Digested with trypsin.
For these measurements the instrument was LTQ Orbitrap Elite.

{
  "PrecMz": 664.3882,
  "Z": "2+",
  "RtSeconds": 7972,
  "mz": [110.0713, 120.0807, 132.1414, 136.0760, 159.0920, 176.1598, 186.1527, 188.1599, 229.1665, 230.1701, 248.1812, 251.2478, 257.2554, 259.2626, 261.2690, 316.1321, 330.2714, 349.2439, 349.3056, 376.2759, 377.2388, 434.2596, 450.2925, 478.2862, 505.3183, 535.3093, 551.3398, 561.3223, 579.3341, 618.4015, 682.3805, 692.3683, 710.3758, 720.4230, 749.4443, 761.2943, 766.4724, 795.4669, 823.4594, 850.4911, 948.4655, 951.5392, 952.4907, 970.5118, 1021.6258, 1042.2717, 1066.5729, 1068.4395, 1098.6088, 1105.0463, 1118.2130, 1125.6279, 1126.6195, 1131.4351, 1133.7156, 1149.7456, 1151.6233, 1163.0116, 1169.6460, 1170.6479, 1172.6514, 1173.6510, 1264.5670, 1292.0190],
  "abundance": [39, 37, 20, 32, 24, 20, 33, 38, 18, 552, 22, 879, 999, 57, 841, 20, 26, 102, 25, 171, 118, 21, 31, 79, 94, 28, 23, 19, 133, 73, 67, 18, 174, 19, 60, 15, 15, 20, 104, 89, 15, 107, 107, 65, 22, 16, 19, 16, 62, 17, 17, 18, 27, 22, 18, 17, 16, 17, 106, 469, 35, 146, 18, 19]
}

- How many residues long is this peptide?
  Residue count: 7.

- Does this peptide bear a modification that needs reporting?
  Yes. To report: a TMT 6/10/11-plex tag on the N-terminus and a TMT 6/10/11-plex tag on K7.

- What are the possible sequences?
    [TMT6plex]-FTTMLEK[TMT6plex] | 99%

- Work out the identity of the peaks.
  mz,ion
230.17,whole tag
710.38,b4
376.28,y1
579.33,b3
377.24,b1
951.54,y6
823.46,b5
349.24,a1
505.32,y2
850.49,y5
478.29,b2
618.40,y3
682.38,a4
749.44,y4
120.08,immonium F
450.29,a2
551.34,a3
795.47,a5
561.32,b3-H2O
692.37,b4-H2O

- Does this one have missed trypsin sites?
  Missed cleavages: none.

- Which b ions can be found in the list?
  b1, b2, b3, b4 and b5.